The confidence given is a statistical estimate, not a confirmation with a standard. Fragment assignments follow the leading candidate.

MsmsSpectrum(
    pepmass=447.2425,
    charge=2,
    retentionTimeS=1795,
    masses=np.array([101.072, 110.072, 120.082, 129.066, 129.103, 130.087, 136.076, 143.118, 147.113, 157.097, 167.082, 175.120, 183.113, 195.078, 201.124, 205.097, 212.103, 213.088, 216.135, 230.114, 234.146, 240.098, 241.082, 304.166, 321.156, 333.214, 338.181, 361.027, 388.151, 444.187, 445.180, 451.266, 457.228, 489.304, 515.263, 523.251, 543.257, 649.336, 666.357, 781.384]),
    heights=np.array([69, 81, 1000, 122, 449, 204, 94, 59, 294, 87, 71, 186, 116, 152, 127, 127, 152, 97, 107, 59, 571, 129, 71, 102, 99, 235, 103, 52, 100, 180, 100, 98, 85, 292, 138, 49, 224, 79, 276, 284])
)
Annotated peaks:
m/z 120.082: immonium F
m/z 234.146: y2
m/z 129.103: y1-H2O
m/z 147.113: y1
m/z 489.304: y5
m/z 333.214: y3
m/z 543.257: b5-H2O
m/z 130.087: y1-NH3
m/z 444.187: b4-H2O
m/z 240.098: b2-H2O
m/z 205.097: internal-FG
m/z 216.135: y2-H2O
m/z 304.166: internal-FGV
m/z 388.151: b3-NH3
m/z 445.180: b4-NH3
m/z 157.097: internal-GV
m/z 241.082: b2-NH3
m/z 101.072: a1
m/z 230.114: a2
Likeliest peptide: QEFGVVSK, 99%
PTMs: none
Calculated monoisotopic mass: 892.4654 Da
Error: +5.6 ppm
Explained intensity: 64%
Cleavages seen: 4 of 7
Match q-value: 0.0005
Measured neutral mass: 892.470 Da
Order taken from the database: Q1-F3, G4-V5

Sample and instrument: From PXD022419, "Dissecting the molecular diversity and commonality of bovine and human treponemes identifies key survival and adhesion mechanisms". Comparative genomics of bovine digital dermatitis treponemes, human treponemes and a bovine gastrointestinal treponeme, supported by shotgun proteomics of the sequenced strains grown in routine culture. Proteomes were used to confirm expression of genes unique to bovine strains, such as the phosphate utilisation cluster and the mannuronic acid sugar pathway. Recorded for this sample: material: cell pellet. The peptides result from digestion with trypsin. The data come from Q Exactive.